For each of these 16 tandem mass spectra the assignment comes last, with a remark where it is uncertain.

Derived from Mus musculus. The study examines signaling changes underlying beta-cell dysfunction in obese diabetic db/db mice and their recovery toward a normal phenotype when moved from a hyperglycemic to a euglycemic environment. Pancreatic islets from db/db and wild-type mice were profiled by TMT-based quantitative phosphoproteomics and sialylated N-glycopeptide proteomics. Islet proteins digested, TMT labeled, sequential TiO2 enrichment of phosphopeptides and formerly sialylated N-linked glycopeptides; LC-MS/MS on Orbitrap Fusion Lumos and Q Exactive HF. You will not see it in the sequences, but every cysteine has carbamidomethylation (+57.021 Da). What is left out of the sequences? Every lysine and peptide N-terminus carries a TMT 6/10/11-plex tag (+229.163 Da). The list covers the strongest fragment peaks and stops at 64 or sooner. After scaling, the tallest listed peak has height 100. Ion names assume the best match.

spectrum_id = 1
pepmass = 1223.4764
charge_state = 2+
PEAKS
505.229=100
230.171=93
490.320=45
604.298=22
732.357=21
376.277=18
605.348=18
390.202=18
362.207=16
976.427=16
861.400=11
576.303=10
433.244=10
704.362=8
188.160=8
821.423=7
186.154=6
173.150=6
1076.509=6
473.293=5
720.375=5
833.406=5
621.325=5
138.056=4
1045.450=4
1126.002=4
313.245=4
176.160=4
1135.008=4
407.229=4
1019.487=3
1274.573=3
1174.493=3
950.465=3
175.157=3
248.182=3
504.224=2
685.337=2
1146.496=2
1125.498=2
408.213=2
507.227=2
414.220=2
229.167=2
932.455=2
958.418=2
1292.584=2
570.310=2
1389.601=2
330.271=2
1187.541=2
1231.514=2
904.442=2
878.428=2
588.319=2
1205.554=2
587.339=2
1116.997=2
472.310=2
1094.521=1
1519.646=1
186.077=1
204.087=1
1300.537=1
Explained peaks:
  376.277 y(1) +K
  490.320 y(2) +N
  605.348 y(3) +D
  720.375 y(4) +D
  821.423 y(5) +T
  950.465 y(6) +E
  1174.493 y(8) +GS(ph)
  390.202 b(1) +C
  505.229 b(2) +D
  604.298 b(3) +V
  732.357 b(4) +Q
  861.400 b(5) +E
  976.427 b(6) +D
  472.310 y(2)-H2O
  473.293 y(2)-NH3
  587.339 y(3)-H2O
  588.319 y(3)-NH3
  932.455 y(6)-H2O
  1019.487 y(7)-H3PO4
  1076.509 y(8)-H3PO4
  1205.554 y(9)-H3PO4
  958.418 b(6)-H2O
  1045.450 b(7)-H3PO4
  1231.514 b(9)-H3PO4
  362.207 a(1)
  576.303 a(3)
  704.362 a(4)
  833.406 a(5)
  230.171 intact tag
Ranking: {"CDVQEDS(ph)EGS(ph)ETDDNK": "99%"}
PTMs: phosphorylation on S7 and phosphorylation on S10 | Calculated monoisotopic mass: 2444.9334 Da

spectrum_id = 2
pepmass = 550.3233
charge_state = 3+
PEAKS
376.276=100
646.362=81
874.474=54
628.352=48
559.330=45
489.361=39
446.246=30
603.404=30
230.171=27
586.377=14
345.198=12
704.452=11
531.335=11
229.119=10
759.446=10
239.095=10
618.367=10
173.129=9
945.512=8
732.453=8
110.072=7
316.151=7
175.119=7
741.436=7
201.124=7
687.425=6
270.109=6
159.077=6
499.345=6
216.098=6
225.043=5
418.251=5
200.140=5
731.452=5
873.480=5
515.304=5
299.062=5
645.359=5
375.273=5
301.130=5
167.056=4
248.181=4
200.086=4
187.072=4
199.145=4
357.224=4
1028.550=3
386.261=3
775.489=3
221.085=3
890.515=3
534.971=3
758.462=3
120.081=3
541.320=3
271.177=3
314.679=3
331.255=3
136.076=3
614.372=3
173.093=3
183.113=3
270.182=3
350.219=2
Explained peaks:
  376.276 y(1) +K
  489.361 y(2) +I
  603.404 y(3) +N
  704.452 y(4) +T
  775.489 y(5) +A
  890.515 y(6) +N(deam)
  345.198 b(1) +D
  446.246 b(2) +T
  559.330 b(3) +L
  646.362 b(4) +S
  759.446 b(5) +I
  874.474 b(6) +N(deam)
  945.512 b(7) +A
  586.377 y(3)-NH3
  687.425 y(4)-NH3
  758.462 y(5)-NH3
  541.320 b(3)-H2O
  628.352 b(4)-H2O
  741.436 b(5)-H2O
  1028.550 b(8)-H2O
  418.251 a(2)
  531.335 a(3)
  618.367 a(4)
  731.452 a(5)
  159.077 int(N(deam)A-CO)
  173.093 int(AT)
  173.129 int(LS-CO)
  183.113 int(LS-H2O)
  187.072 int(N(deam)A)
  201.124 int(LS)
  216.098 int(TN)
  229.119 int(IN(deam))
  316.151 int(SIN(deam))
  230.171 intact tag
Ranking: {"DTLSIN(deam)ATNIK": "99%"}
PTMs: deamidation on N6 | Calculated monoisotopic mass: 1647.9449 Da

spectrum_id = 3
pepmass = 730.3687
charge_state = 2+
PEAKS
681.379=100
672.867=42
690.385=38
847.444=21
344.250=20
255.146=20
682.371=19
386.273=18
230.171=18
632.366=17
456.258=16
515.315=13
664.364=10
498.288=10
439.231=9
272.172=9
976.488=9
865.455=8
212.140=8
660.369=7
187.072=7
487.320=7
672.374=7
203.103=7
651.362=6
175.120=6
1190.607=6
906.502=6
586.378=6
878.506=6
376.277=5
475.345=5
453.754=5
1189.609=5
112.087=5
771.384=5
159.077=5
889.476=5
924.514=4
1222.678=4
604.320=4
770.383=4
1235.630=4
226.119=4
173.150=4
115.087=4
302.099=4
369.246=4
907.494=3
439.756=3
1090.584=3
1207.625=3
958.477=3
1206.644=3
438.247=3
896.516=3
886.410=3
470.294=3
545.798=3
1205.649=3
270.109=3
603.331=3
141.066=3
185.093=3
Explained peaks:
  175.120 y(1) +R
  272.172 y(2) +P
  456.258 y(4) +PS
  386.273 b(1) +R
  515.315 b(2) +Q(deam)
  255.146 y(2)-NH3
  438.247 y(4)-H2O
  439.231 y(4)-NH3
  847.444 y(8)-H3PO4
  976.488 y(9)-H3PO4
  498.288 b(2)-NH3
  906.502 b(6)-H3PO4
  453.754 b(6)-H3PO4(2+)
  1090.584 b(8)-H3PO4
  545.798 b(8)-H3PO4(2+)
  487.320 a(2)
  185.093 int(PS)
  226.119 int(PQ)
  112.087 imm R-NH3
  230.171 intact tag
  907.494 b(6)-H3PO4+i
Ranking: {"RQ(deam)PS(ph)PQPSPR": "99%"}
PTMs: deamidation on Q2 and phosphorylation on S4 | Calculated monoisotopic mass: 1458.7183 Da

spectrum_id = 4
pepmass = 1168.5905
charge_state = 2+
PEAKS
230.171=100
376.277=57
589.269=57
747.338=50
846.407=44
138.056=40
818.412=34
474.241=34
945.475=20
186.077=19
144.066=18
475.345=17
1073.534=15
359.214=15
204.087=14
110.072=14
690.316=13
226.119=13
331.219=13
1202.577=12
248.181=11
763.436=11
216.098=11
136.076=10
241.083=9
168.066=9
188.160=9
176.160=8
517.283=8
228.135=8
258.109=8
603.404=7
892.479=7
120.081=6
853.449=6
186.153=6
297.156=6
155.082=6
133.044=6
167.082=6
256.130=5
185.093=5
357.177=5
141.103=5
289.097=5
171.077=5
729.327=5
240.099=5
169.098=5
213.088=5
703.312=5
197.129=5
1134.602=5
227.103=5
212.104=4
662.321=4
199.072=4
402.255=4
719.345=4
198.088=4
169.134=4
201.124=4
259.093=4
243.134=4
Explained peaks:
  376.277 y(1) +K
  475.345 y(2) +V
  603.404 y(3) +Q
  763.436 y(4) +C
  892.479 y(5) +E
  1134.602 y(7) +LE
  359.214 b(1) +E
  474.241 b(2) +N(deam)
  589.269 b(3) +D
  690.316 b(4) +T
  747.338 b(5) +G
  846.407 b(6) +V
  945.475 b(7) +V
  1073.534 b(8) +Q
  1202.577 b(9) +Q(deam)
  729.327 b(5)-H2O
  331.219 a(1)
  662.321 a(4)
  719.345 a(5)
  818.412 a(6)
  228.135 int(VQ)
  241.083 int(EE-H2O)
  243.134 int(Q(deam)L)
  258.109 int(QQ(deam))
  259.093 int(EE)
  289.097 int(CQ)
  357.177 int(VQQ(deam))
  133.044 imm C(cam)
  230.171 intact tag
Ranking: {"EN(deam)DTGVVQQ(deam)LEECQVK": "95%"}
PTMs: deamidation on N2 and deamidation on Q9 | Calculated monoisotopic mass: 2335.1619 Da

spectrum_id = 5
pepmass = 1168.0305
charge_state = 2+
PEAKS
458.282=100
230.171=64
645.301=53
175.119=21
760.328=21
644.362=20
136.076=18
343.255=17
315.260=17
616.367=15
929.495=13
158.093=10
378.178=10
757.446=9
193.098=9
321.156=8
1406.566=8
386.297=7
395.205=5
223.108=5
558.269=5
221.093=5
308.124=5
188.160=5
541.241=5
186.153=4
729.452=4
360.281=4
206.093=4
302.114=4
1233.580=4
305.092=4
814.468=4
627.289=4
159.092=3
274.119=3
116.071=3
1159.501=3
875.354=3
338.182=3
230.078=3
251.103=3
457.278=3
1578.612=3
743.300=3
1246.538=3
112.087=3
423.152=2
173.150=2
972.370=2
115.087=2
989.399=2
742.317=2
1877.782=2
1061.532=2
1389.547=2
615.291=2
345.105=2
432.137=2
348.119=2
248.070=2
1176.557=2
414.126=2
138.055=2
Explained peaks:
  175.119 y(1) +R
  338.182 y(2) +Y
  395.205 y(3) +G
  558.269 y(4) +Y
  645.301 y(5) +S
  760.328 y(6) +D
  875.354 y(7) +D
  989.399 y(8) +N
  1159.501 y(10) +GL
  1246.538 y(11) +S
  1406.566 y(12) +C
  1578.612 y(14) +GN(deam)
  1877.782 y(16) +WL
  343.255 b(1) +L
  458.282 b(2) +D
  644.362 b(3) +W
  757.446 b(4) +L
  814.468 b(5) +G
  929.495 b(6) +N(deam)
  1176.557 b(8) +CS
  1233.580 b(9) +G
  158.093 y(1)-NH3
  321.156 y(2)-NH3
  378.178 y(3)-NH3
  541.241 y(4)-NH3
  627.289 y(5)-H2O
  742.317 y(6)-H2O
  743.300 y(6)-NH3
  972.370 y(8)-NH3
  1389.547 y(12)-NH3
  315.260 a(1)
  616.367 a(3)
  729.452 a(4)
  193.098 int(YG-CO)
  221.093 int(YG)
  223.108 int(SY-CO)
  230.078 int(ND)
  248.070 int(CS)
  251.103 int(SY)
  274.119 int(DW-CO)
  302.114 int(DW)
  305.092 int(CSG)
  308.124 int(SYG)
  345.105 int(NDD)
  423.152 int(DSYG)
  432.137 int(NDDS)
  112.087 imm R-NH3
  136.076 imm Y
  159.092 imm W
  230.171 intact tag
Ranking: {"LDWLGN(deam)CSGLNDDSYGYR": "99%"}
PTMs: deamidation on N6 | Calculated monoisotopic mass: 2334.0426 Da

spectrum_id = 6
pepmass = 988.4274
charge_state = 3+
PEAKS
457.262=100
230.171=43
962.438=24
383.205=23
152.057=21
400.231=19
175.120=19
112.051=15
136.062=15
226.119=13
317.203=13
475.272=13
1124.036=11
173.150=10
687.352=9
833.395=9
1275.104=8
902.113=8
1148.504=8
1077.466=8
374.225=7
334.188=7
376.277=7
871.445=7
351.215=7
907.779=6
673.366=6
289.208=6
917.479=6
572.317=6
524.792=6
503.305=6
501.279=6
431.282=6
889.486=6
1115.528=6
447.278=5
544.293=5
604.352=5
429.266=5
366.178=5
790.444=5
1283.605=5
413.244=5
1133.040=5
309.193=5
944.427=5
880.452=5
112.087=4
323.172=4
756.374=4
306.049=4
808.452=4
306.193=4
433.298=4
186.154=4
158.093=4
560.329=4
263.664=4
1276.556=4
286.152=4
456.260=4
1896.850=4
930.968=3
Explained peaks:
  175.120 y(1) +R
  400.231 y(3) +PQ
  501.279 y(4) +T
  673.366 y(6) +TA
  833.395 y(7) +C
  962.438 y(8) +E
  1077.466 y(9) +D
  1148.504 y(10) +A
  1276.556 y(11) +Q
  317.203 b(1) +S
  374.225 b(2) +G
  475.272 b(3) +T
  413.244 b(6)(2+) +PPR
  158.093 y(1)-NH3
  286.152 y(2)-NH3
  383.205 y(3)-NH3
  944.427 y(8)-H2O
  457.262 b(3)-H2O
  808.452 b(6)-NH3
  524.792 b(9)-H3PO4(2+)
  289.208 a(1)
  447.278 a(3)
  226.119 int(PQ)
  351.215 int(PPR)
  112.087 imm R-NH3
  230.171 intact tag
Ranking: {"SGTPPRPGS(ph)VT(ph)NM(ox)QADECTATPQR": "98%"}
PTMs: phosphorylation on S9, phosphorylation on T11 and oxidation on M13 | Calculated monoisotopic mass: 2962.2554 Da

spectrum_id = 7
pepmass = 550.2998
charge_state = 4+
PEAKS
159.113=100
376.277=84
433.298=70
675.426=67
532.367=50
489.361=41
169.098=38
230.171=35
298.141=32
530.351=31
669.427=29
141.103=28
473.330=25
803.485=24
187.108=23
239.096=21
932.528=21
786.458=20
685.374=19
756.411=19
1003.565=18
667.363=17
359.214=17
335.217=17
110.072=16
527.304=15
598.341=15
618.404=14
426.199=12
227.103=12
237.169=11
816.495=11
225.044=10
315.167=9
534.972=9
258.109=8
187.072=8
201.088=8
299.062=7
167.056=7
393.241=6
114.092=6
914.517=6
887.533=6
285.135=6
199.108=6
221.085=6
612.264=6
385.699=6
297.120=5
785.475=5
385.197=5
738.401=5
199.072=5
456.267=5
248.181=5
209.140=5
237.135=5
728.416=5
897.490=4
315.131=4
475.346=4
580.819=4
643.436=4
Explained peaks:
  376.277 y(1) +K
  473.330 y(2) +P
  237.169 y(2)(2+)
  530.351 y(3) +G
  643.436 y(4) +L
  359.214 b(1) +E
  456.267 b(2) +P
  527.304 b(3) +A
  598.341 b(4) +A
  685.374 b(5) +S
  756.411 b(6) +A
  667.363 b(5)-H2O
  738.401 b(6)-H2O
  728.416 a(6)
  298.141 int(APE)
  315.131 int(QAN(deam))
  426.199 int(PEAQ)
  612.264 int(PEAQAN(deam))
  230.171 intact tag
Ranking: {"EPAASAPEAQAN(deam)STLGPK": "65%", "EPAASAPEAQ(deam)ANSTLGPK": "30%"}
Positional isomers that this scan does not fully resolve.

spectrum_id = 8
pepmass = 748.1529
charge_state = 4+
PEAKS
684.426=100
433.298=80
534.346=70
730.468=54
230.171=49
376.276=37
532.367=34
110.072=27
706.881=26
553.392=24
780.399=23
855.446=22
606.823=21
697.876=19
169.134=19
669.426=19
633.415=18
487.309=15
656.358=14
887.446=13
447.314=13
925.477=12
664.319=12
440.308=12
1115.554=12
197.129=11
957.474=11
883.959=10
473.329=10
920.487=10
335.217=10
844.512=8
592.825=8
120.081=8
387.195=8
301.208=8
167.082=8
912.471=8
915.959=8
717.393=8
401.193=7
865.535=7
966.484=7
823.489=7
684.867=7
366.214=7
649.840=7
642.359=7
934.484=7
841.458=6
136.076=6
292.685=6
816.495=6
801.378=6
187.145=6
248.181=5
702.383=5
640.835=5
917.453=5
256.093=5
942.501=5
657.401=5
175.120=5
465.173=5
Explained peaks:
  376.276 y(1) +K
  433.298 y(2) +G
  534.346 y(3) +T
  633.415 y(4) +V
  730.468 y(5) +P
  844.512 y(6) +N
  301.208 b(1) +A
  702.383 b(5)
  606.823 b(9)(2+)
  656.358 b(10)(2+) +V
  706.881 b(11)(2+) +T
  780.399 b(12)(2+) +M(ox)
  887.446 b(14)(2+) +VN(deam)
  915.959 b(15)(2+) +G
  966.484 b(16)(2+) +T
  841.458 b(6)-NH3
  697.876 b(11)-H2O(2+)
  957.474 b(16)-H2O(2+)
  169.134 int(PV-CO)
  197.129 int(PV)
  387.195 int(N(deam)GTL)
  230.171 intact tag
Ranking: {"AACAVRPQEVTM(ox)VN(deam)GTLTNPVTGK": "90%"}
PTMs: oxidation on M12 and deamidation on N14 | Calculated monoisotopic mass: 2988.5778 Da

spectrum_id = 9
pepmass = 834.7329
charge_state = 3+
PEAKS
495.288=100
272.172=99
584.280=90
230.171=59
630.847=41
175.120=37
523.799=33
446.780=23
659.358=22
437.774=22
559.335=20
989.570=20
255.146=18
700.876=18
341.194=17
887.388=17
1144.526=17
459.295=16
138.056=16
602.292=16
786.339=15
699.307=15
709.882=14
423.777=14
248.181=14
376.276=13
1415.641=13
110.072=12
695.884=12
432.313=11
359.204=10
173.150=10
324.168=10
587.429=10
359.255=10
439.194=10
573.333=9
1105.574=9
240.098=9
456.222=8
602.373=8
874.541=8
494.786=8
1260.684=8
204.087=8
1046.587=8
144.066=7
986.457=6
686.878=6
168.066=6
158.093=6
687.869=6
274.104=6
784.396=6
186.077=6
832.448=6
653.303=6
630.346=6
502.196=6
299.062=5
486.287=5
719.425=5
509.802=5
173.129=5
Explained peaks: none made
Ranking: unknown

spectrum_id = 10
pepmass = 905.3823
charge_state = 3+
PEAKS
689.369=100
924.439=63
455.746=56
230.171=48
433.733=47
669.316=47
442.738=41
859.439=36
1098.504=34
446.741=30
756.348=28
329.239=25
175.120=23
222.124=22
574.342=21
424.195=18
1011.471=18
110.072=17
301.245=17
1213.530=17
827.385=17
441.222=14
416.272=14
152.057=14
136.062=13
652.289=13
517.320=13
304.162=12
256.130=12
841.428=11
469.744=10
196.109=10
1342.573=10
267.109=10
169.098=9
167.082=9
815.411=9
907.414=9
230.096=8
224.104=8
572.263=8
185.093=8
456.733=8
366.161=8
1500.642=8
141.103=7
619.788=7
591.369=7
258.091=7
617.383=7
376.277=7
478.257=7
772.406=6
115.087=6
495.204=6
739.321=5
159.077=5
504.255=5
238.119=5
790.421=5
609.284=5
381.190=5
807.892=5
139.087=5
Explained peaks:
  175.120 y(1) +R
  304.162 y(2) +E
  441.222 y(3) +H
  572.263 y(4) +M
  669.316 y(5) +P
  756.348 y(6) +S
  827.385 y(7) +A
  924.439 y(8) +P
  1011.471 y(9) +S
  1098.504 y(10) +S
  1213.530 y(11) +D
  1342.573 y(12) +E
  1500.642 y(14) +GT
  329.239 b(1) +V
  416.272 b(2) +S
  517.320 b(3) +T
  574.342 b(4) +G
  689.369 b(5) +D
  790.421 b(6) +T
  424.195 y(3)-NH3
  652.289 y(5)-NH3
  739.321 y(6)-NH3
  907.414 y(8)-NH3
  772.406 b(6)-H2O
  859.439 b(7)-H3PO4
  301.245 a(1)
  141.103 int(PA-CO)
  159.077 int(TG)
  167.082 int(SP-H2O)
  169.098 int(PA)
  185.093 int(SP)
  230.096 int(PC-CO)
  238.119 int(SPA-H2O)
  256.130 int(SPA)
  258.091 int(PC)
  267.109 int(HE)
  366.161 int(PMH)
  495.204 int(PMHE)
  110.072 imm H
  230.171 intact tag
Ranking: {"VSTGDTS(ph)PCGTEDSSPASPMHER": "98%"}
PTMs: phosphorylation on S7 | Calculated monoisotopic mass: 2713.1200 Da

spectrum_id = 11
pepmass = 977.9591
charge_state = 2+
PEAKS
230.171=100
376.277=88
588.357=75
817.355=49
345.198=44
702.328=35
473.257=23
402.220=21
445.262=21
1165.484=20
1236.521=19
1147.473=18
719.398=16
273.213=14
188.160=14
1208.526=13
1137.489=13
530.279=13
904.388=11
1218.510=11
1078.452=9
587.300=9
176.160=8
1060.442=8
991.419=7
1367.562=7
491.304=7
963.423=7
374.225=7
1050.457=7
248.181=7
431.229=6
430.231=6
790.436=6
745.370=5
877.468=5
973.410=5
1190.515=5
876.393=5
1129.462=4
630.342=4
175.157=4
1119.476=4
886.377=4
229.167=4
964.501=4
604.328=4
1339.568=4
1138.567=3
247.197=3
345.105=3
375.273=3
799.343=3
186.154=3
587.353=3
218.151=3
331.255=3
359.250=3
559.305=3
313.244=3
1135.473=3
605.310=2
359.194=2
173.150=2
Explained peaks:
  376.277 y(1) +K
  491.304 y(2) +D
  588.357 y(3) +P
  719.398 y(4) +M
  790.436 y(5) +A
  877.468 y(6) +S
  964.501 y(7) +S
  1138.567 y(9) +SS
  345.198 b(1) +D
  402.220 b(2) +G
  473.257 b(3) +A
  530.279 b(4) +G
  587.300 b(5) +G
  702.328 b(6) +D
  817.355 b(7) +N(deam)
  904.388 b(8) +S
  991.419 b(9) +S
  1078.452 b(10) +S
  1165.484 b(11) +S
  1236.521 b(12) +A
  1367.562 b(13) +M
  359.250 y(1)-NH3
  799.343 b(7)-H2O
  886.377 b(8)-H2O
  973.410 b(9)-H2O
  1060.442 b(10)-H2O
  1147.473 b(11)-H2O
  1218.510 b(12)-H2O
  374.225 a(2)
  445.262 a(3)
  559.305 a(5)
  876.393 a(8)
  963.423 a(9)
  1050.457 a(10)
  1137.489 a(11)
  1208.526 a(12)
  1339.568 a(13)
  345.105 int(GGDN(deam))
  230.171 intact tag
Ranking: {"DGAGGDN(deam)SSSSAMPDK": "99%"}
PTMs: deamidation on N7 | Calculated monoisotopic mass: 1953.8991 Da

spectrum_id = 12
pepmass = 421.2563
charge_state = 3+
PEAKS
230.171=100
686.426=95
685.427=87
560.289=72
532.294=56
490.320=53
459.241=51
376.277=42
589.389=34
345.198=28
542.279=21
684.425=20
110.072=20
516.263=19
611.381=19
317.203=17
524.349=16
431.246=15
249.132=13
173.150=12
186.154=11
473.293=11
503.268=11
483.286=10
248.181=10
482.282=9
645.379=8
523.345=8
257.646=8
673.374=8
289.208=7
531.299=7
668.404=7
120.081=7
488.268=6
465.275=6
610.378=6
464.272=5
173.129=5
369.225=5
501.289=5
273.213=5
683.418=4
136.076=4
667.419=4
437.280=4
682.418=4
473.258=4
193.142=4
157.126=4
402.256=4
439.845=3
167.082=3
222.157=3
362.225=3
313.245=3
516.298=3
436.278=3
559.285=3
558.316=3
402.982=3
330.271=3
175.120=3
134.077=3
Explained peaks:
  376.277 y(1) +K
  490.320 y(2) +N
  589.389 y(3) +V
  345.198 b(1) +N(deam)
  459.241 b(2) +N
  560.289 b(3) +T
  673.374 b(4) +I
  473.293 y(2)-NH3
  542.279 b(3)-H2O
  317.203 a(1)
  431.246 a(2)
  532.294 a(3)
  645.379 a(4)
  230.171 intact tag
Ranking: {"N(deam)NTIVNK": "95%"}
PTMs: deamidation on N1 | Calculated monoisotopic mass: 1260.7443 Da

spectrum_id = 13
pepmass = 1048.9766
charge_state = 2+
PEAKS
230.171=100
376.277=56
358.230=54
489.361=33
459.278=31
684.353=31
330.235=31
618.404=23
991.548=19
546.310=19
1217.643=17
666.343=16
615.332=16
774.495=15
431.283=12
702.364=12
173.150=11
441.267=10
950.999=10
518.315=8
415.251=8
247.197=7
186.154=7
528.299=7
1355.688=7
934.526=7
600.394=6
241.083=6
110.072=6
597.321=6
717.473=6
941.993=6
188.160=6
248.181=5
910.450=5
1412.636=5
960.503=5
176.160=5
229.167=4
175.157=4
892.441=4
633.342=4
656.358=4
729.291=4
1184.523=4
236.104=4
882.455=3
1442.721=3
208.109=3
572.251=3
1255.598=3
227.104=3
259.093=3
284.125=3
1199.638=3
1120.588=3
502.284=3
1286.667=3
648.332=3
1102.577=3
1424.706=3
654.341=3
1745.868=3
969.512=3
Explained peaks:
  376.277 y(1) +K
  489.361 y(2) +I
  618.404 y(3) +E
  717.473 y(4) +V
  774.495 y(5) +G
  934.526 y(6) +C
  991.548 y(7) +G
  1120.588 y(8) +E
  1217.643 y(9) +P
  358.230 b(1) +Q
  459.278 b(2) +T
  546.310 b(3) +S
  600.394 y(3)-H2O
  1102.577 y(8)-H2O
  1199.638 y(9)-H2O
  1286.667 y(10)-H3PO4
  441.267 b(2)-H2O
  528.299 b(3)-H2O
  615.332 b(4)-H3PO4
  330.235 a(1)
  431.283 a(2)
  518.315 a(3)
  227.104 int(PE)
  284.125 int(PEG)
  230.171 intact tag
Ranking: {"QTSS(ph)S(ph)PEGCGVEIK": "90%", "QTS(ph)SS(ph)PEGCGVEIK": "5%"}
Positional isomers that this scan does not fully resolve.
PTMs: phosphorylation on S4 and phosphorylation on S5 | Calculated monoisotopic mass: 2095.9304 Da

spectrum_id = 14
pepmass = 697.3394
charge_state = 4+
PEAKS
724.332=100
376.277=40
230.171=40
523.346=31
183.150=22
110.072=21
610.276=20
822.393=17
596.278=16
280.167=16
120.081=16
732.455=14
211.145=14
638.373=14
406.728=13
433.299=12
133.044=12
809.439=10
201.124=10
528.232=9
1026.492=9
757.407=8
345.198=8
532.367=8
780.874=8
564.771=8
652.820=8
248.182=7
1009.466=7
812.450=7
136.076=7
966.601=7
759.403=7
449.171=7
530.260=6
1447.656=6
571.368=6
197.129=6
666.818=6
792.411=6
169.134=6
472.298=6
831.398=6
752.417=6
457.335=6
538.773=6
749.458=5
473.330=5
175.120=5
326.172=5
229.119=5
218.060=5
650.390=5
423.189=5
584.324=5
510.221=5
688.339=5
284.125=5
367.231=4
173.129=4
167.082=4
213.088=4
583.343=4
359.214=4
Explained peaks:
  376.277 y(1) +K
  523.346 y(2) +F
  638.373 y(3) +D
  752.417 y(4) +N
  809.439 y(5) +G
  1026.492 y(7) +GC
  345.198 b(1) +D
  812.450 b(5)
  406.728 b(5)(2+)
  530.260 b(7)(2+) +SC
  610.276 b(8)(2+) +C
  666.818 b(9)(2+) +I
  1447.656 b(10) +N(deam)
  724.332 b(10)(2+)
  780.874 b(11)(2+) +I
  831.398 b(12)(2+) +T
  792.411 y(5)-NH3
  1009.466 y(7)-NH3
  583.343 b(3)-NH3
  822.393 b(12)-H2O(2+)
  169.134 int(VP-CO)
  173.129 int(TV-CO)
  197.129 int(VP)
  201.124 int(TV)
  213.088 int(PD)
  218.060 int(GC)
  229.119 int(IN(deam))
  120.081 imm F
  133.044 imm C(cam)
  230.171 intact tag
Ranking: {"DRVPDSCCIN(deam)ITVGCGNDFK": "90%"}
PTMs: deamidation on N10 | Calculated monoisotopic mass: 2785.3239 Da

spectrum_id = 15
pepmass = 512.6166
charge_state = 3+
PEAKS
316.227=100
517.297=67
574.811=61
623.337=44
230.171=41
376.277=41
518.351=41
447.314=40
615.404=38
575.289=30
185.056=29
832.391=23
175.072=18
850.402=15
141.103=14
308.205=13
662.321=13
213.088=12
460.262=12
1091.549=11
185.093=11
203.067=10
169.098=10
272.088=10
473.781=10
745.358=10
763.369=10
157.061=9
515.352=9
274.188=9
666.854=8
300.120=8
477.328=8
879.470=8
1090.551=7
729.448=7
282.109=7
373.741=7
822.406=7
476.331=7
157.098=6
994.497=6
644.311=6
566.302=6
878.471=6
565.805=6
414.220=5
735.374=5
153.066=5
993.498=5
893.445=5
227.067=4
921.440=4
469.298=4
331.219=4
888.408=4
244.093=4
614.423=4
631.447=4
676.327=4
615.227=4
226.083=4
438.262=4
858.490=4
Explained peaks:
  376.277 y(1) +K
  447.314 y(2) +A
  518.351 y(3) +A
  615.404 y(4) +P
  308.205 y(4)(2+)
  331.219 b(1) +T
  460.262 b(2) +E
  575.289 b(3) +N(deam)
  662.321 b(4) +S
  763.369 b(5) +T
  850.402 b(6) +S
  921.440 b(7) +A
  644.311 b(4)-H2O
  745.358 b(5)-H2O
  832.391 b(6)-H2O
  735.374 a(5)
  822.406 a(6)
  893.445 a(7)
  230.171 intact tag
Ranking: {"TEN(deam)STSAPAAK": "99%"}
PTMs: deamidation on N3 | Calculated monoisotopic mass: 1534.8244 Da

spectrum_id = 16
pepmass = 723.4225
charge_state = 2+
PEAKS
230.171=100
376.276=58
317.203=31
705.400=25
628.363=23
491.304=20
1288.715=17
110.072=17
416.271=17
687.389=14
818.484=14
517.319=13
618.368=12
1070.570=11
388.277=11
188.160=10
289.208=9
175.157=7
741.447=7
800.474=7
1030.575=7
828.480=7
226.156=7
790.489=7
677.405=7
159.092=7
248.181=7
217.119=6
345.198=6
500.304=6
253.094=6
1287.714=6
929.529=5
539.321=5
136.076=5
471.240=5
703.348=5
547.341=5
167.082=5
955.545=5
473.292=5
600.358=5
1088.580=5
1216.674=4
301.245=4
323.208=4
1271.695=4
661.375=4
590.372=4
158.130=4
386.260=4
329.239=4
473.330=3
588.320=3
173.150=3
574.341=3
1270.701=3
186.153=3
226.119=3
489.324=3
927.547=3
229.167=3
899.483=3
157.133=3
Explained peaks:
  376.276 y(1) +K
  491.304 y(2) +N(deam)
  628.363 y(3) +H
  741.447 y(4) +L
  828.480 y(5) +S
  929.529 y(6) +T
  1030.575 y(7) +T
  317.203 b(1) +S
  416.271 b(2) +V
  517.319 b(3) +T
  618.368 b(4) +T
  705.400 b(5) +S
  818.484 b(6) +L
  955.545 b(7) +H
  1070.570 b(8) +N(deam)
  473.292 y(2)-H2O
  600.358 b(4)-H2O
  687.389 b(5)-H2O
  800.474 b(6)-H2O
  289.208 a(1)
  388.277 a(2)
  489.324 a(3)
  590.372 a(4)
  677.405 a(5)
  790.489 a(6)
  927.547 a(7)
  253.094 int(HN(deam))
  110.072 imm H
  230.171 intact tag
Ranking: {"SVTTSLHN(deam)K": "99%"}
PTMs: deamidation on N8 | Calculated monoisotopic mass: 1444.8291 Da